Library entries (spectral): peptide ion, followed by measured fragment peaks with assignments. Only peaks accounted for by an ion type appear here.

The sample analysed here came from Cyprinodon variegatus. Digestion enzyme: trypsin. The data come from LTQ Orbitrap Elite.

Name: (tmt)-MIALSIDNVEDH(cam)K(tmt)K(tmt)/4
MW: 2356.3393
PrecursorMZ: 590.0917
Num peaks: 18
230.170 636 tag ion
333.214 115 a1+
361.211 318 b1+
376.276 285 y1+
446.301 112 a2+
474.295 482 b2+
517.338 98 a3+
545.332 999 b3+
658.416 522 b4+
692.902 106 y7++
727.436 224 b5-H2O+
745.448 427 b5+
927.613 534 y3+
973.558 141 b7+
1042.638 194 y4+
1153.670 191 y5-H2O+
1171.686 341 y5+
1499.814 217 y8+
Match confidence: highly likely, 90%

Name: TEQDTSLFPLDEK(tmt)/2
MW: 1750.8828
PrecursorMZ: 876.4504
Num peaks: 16
101.071 128 immonium Q
189.087 62 int. TS
203.103 183 a2+
230.170 324 tag ion
231.098 180 b2+
240.098 111 int. EQ-H2O
244.093 156 int. QD
258.109 52 int. EQ
359.156 60 b3+
376.276 273 y1+
474.182 94 b4+
505.319 333 y2+
620.344 165 y3+
733.430 94 y4+
830.480 999 y5+
977.547 280 y6+
Match confidence: almost certain, 99%

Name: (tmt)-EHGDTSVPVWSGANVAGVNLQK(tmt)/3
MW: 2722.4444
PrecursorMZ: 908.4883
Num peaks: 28
159.092 438 immonium W
169.133 190 int. VP-CO
197.128 198 int. VP
230.170 440 tag ion
334.662 114 b4++
359.213 167 b1+
376.276 284 y1+
383.208 113 int. PVW
385.187 122 b5++
428.704 269 b6++
469.232 323 b7-H2O++
478.237 140 b7++
496.270 100 b2+
504.333 242 y2+
517.758 102 b8-H2O++
617.417 160 y3+
668.321 278 b4+
731.461 369 y4+
769.366 232 b5+
838.389 999 b6-H2O+
856.400 589 b6+
887.553 432 y6+
927.473 473 a7+
937.447 150 b7-H2O+
955.468 807 b7+
958.586 313 y7+
1123.592 135 a9+
1151.582 313 b9+
Match confidence: almost certain, 99%

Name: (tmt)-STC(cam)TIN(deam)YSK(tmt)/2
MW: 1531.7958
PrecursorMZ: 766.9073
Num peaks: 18
230.170 999 tag ion
289.208 169 a1+
317.202 228 b1+
376.277 170 y1+
390.256 96 a2+
418.251 132 b2+
463.309 264 y2+
550.287 173 a3+
578.281 255 b3+
626.372 557 y3+
651.332 228 a4+
679.327 520 b4+
724.370 89 y4-NH3+
741.398 346 y4+
764.416 150 a5+
792.409 85 b5+
854.485 118 y5+
907.438 239 b6+
Match confidence: almost certain, 99%